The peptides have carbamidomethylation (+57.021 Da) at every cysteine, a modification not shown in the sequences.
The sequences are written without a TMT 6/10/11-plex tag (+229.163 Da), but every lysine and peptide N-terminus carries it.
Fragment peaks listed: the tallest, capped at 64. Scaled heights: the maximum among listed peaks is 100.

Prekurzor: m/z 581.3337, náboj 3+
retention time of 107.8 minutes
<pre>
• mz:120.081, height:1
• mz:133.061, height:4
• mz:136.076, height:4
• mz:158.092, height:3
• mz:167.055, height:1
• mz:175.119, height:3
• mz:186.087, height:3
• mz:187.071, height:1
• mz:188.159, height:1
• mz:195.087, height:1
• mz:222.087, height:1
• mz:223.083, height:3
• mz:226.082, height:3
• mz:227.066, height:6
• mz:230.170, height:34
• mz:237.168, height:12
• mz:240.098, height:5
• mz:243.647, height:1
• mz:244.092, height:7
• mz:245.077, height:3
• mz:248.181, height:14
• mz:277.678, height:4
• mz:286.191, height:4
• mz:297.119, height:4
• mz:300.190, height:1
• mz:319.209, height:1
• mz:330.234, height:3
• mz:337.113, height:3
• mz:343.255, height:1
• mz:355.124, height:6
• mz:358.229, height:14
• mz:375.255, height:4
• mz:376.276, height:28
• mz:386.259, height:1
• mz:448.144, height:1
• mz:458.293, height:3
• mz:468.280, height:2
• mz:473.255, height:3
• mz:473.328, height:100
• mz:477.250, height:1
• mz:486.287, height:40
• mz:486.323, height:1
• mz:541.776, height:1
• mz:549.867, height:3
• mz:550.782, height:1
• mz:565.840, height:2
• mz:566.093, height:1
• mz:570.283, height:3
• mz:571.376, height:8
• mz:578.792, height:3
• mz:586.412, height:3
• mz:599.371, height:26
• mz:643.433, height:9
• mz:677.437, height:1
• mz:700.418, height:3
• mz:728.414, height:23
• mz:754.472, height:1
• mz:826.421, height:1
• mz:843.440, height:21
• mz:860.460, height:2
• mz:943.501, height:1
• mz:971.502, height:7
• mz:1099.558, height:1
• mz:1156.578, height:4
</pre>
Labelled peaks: 158.09: int. QG-CO | 186.09: int. QG | 227.07: int. ED-H2O | 230.17: tag ion | 237.17: y2++ | 244.09: int. DQ | 245.08: int. ED | 330.23: a1 | 358.23: b1 | 376.28: y1 | 458.29: a2 | 468.28: b2-H2O | 473.33: y2 | 486.29: b2 | 571.38: a3 | 586.41: y3 | 599.37: b3 | 643.43: y4 | 700.42: a4 | 728.41: b4 | 754.47: y5-NH3 | 826.42: b5-NH3 | 843.44: b5 | 943.50: a6 | 971.50: b6 | 1099.56: b7 | 1156.58: b8
Matches:
* QQIEDQQGLPK | almost certain
PTMs: only the fixed ones | Monoisotopic mass: 1740.9776 Da | Mass error: +1.0 ppm | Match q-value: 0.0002 | Species: Homo sapiens | Neutral mass: 1740.979 Da | Stretches of unproven order: none

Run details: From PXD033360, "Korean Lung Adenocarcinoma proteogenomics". The sample material stems from Homo sapiens. Sample conditions: material: lung tissue; clinical group: never-smoker lung adenocarcinoma without EGFR or ALK alteration; extract: tryptic peptides, high-pH reversed-phase fraction, global proteome; fraction: 3. The enzyme used for digestion was trypsin. Recorded with HCD fragmentation (instrument: Q Exactive).